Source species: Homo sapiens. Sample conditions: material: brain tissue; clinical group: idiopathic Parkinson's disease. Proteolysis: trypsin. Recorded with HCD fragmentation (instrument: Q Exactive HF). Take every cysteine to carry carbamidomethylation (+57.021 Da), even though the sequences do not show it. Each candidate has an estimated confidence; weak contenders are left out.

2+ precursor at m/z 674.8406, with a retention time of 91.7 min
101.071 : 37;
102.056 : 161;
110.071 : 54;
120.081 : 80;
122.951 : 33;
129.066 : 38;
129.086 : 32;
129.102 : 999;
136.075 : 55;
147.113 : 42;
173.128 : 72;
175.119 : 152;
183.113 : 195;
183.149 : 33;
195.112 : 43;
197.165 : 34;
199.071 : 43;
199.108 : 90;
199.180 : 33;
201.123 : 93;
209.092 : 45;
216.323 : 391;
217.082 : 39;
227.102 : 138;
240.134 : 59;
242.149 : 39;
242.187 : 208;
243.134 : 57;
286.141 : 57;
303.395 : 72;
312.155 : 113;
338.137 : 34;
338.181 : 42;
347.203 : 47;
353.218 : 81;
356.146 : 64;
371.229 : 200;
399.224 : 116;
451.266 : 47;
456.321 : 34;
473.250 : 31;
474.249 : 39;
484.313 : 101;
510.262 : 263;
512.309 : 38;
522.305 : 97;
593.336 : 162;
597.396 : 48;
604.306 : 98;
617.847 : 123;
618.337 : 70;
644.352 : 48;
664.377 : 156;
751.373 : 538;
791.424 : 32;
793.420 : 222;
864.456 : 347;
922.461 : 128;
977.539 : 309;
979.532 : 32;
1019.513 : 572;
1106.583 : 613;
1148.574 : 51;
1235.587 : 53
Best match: LSEPEEAAALYR (secure)
Formula: C59H93N15O21
Share of listed intensity explained: 32%
Bond coverage: 11 of 11
Organism: Homo sapiens
Observed mass: 1347.667 Da
Peptide ends: one end was not made by the enzyme
Order not fixed by the main ion series: none
What each peak is:
  175.119 y1
  338.181 y2
  451.266 y3
  522.305 y4
  593.336 y5
  664.377 y6
  793.420 y7
  922.461 y8
  1019.513 y9
  510.262 y9(2+)
  1235.587 y11
  201.123 b2
  183.113 b2-H2O
  312.155 b3-H2O
  173.128 a2
  338.137 internal-EPE-H2O
  356.146 internal-EPE
  102.056 imm. E
  136.075 imm. Y